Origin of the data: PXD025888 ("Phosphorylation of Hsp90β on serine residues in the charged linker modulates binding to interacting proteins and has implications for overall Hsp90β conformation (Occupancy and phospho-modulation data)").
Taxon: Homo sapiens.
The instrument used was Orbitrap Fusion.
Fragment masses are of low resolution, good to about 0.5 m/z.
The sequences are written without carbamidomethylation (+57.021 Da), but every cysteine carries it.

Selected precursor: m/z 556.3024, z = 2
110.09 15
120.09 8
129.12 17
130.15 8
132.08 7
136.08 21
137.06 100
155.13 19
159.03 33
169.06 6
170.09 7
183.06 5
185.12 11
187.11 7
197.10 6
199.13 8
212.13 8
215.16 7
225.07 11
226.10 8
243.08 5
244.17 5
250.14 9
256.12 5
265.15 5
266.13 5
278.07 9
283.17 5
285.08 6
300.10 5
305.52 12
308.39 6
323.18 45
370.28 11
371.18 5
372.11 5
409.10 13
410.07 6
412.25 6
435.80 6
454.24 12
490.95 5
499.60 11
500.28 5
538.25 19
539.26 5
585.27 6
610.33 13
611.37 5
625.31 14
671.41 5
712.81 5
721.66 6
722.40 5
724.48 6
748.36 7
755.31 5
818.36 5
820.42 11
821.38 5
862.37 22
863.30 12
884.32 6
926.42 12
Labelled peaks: {"imm Y": 136.08, "y1-H2O": 137.06, "y1": 155.13, "y2": 226.10, "b2": 250.14, "y3": 323.18, "y4": 454.24, "y5": 585.27, "y6": 748.36, "y7": 862.37, "y7 isotope": 863.30}
Top hit: LK[Label:13C(6)15N(2)]NYMMPAK[Label:13C(6)15N(2)] (confidence 0.99)
Elemental formula: C37[13C]12H82N8[15N]4O12S2; Theoretical neutral mass: 1110.5901 Da; Share of listed intensity explained: 38%; Bonds covered: 7 of 8; Protein: Leucine--tRNA ligase, cytoplasmic (LARS1, Q9P2J5); Location: 913-921; Observed mass: 1110.590 Da